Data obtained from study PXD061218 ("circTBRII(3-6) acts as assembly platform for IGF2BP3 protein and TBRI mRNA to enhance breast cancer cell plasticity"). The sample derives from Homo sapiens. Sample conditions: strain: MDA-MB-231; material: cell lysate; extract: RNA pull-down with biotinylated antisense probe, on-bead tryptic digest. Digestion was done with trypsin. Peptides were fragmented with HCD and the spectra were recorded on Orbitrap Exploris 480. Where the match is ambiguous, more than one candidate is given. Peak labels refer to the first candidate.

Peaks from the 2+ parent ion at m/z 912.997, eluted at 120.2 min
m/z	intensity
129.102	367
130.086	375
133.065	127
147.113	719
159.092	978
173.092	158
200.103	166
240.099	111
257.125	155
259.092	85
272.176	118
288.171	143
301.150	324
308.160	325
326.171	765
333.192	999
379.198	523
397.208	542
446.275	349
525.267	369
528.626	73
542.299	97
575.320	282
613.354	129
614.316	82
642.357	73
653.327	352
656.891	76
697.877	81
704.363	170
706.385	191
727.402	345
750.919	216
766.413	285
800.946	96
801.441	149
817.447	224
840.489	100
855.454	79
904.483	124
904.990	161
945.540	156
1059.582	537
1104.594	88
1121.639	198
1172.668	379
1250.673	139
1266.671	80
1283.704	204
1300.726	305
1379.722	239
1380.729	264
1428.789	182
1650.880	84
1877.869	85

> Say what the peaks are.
{"y1-H2O": 129.102, "y1-NH3": 130.086, "y1": 147.113, "immonium W": 159.092, "int. TA": 173.092, "int. AQ": 200.103, "int. QQ": 257.125, "int. EE": 259.092, "int. TAQ": 301.150, "b3-H2O": 308.160, "b3": 326.171, "y2": 333.192, "b4-H2O": 379.198, "b4": 397.208, "y3": 446.275, "b5": 525.267, "y4": 575.320, "y10-NH3 2+": 642.357, "b6": 653.327, "y5": 704.363, "y11-NH3 2+": 706.385, "b7": 766.413, "y13 2+": 800.946, "y13 2+ M+1": 801.441, "y6": 817.447, "prec-NH3 2+": 904.483, "prec-NH3 2+ M+1": 904.990, "y7": 945.540, "y8": 1059.582, "b10-NH3": 1104.594, "b10": 1121.639, "y9": 1172.668, "b11": 1250.673, "y10-NH3": 1283.704, "y10": 1300.726, "b12": 1379.722, "b12 M+1": 1380.729, "y11": 1428.789}

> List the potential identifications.
1) [Gln->pyro-Glu]-QITAQQINKLEELWK 0.99